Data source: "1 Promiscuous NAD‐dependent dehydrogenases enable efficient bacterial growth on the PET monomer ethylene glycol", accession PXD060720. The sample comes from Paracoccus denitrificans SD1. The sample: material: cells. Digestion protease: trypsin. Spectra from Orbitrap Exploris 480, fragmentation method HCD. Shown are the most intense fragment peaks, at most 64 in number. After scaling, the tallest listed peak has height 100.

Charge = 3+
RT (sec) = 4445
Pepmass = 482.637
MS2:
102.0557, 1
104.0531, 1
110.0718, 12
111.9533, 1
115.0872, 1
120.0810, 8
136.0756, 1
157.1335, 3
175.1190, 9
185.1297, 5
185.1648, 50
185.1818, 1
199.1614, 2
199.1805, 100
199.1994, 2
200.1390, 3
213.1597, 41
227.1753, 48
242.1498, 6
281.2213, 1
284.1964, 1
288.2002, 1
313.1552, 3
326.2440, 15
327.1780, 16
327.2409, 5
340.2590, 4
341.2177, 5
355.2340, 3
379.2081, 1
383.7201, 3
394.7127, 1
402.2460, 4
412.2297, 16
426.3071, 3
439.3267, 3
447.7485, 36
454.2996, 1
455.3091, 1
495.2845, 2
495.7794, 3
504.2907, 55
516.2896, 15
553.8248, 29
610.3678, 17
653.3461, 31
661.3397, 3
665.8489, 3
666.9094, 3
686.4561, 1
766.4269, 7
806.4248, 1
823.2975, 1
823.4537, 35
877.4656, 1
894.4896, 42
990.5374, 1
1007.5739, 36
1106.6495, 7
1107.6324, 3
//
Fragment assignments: 110.0718 [imm H]; 157.1335 [internal LA-CO]; 175.1190 [y_1+]; 185.1297 [internal LA]; 185.1648 [internal IV-CO]; 199.1805 [a_2+]; 213.1597 [internal IV]; 227.1753 [b_2+]; 242.1498 [internal LAG]; 284.1964 [internal VLA]; 288.2002 [y_2+]; 326.2440 [internal IIV]; 327.1780 [y_5++]; 340.2590 [b_3+]; 341.2177 [internal VLAG]; 355.2340 [internal LAGL]; 379.2081 [internal AGLH]; 383.7201 [y_6++]; 402.2460 [y_3+]; 412.2297 [y_7++]; 439.3267 [b_4+]; 447.7485 [y_8++]; 495.7794 [y_9-NH3++]; 504.2907 [y_9++]; 516.2896 [y_4+]; 553.8248 [y_10++]; 610.3678 [y_11++]; 653.3461 [y_5+]; 666.9094 [y_12++]; 766.4269 [y_6+]; 806.4248 [y_7-NH3+]; 823.4537 [y_7+]; 877.4656 [y_8-NH3+]; 894.4896 [y_8+]; 1007.5739 [y_9+]; 1106.6495 [y_10+]
Ranking:
1. IIIVLAGLHNNLR, 99%
Mods: none
Molecular formula: C66H116N20O16
Explained intensity: 93%
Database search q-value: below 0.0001
From protein: Endonuclease (Pden_2088, A1B3T6)
Residues: 169-181
Measured neutral mass: 1444.889 Da